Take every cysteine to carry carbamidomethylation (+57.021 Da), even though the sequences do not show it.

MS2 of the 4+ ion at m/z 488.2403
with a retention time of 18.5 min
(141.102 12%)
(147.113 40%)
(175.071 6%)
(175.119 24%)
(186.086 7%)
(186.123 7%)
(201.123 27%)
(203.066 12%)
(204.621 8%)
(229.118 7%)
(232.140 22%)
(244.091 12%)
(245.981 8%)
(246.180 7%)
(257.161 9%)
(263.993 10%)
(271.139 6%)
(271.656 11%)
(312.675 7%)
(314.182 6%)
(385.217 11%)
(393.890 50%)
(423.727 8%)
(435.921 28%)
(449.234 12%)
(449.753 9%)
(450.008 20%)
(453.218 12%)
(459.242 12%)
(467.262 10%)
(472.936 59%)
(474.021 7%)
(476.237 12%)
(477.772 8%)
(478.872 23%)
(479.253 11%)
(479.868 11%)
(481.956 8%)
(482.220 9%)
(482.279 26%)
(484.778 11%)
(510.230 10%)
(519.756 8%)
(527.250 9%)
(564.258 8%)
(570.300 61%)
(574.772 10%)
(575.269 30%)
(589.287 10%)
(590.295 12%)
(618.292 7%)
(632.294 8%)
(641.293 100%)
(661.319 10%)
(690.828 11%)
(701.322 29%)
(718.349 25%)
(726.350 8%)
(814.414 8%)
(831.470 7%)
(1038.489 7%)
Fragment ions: 147.113 -> y1 | 449.234 -> y4 | 564.258 -> y5 | 701.322 -> y6 | 814.414 -> y7 | 476.237 -> y8(2+) | 1038.489 -> y9 | 519.756 -> y9(2+) | 641.293 -> y11(2+) | 690.828 -> y12(2+) | 726.350 -> y13(2+) | 314.182 -> b2 | 385.217 -> b3 | 570.300 -> b5 | 257.161 -> y2-H2O | 574.772 -> y10-H2O(2+) | 575.269 -> y10-NH3(2+) | 632.294 -> y11-H2O(2+)
Ranked matches:
#1 AK(gg)ANAVDQSHLHDSSQK: 99%
Elemental formula: C79H128N28O30
Theoretical neutral mass: 1948.9351 Da
Matched intensity: 38%
Backbone bonds with an ion: 12 of 16
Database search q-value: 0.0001
Stretches of unproven order: A1-K2, D7-Q8, S14-Q16

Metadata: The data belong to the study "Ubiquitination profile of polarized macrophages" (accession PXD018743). The sample under study is from Mus musculus. Sample conditions: material: macrophages; treatment: lipopolysaccharide; extract: K-ε-GG ubiquitin remnant peptide enrichment. The digest was prepared with trypsin. Spectra from Q Exactive, fragmentation method HCD.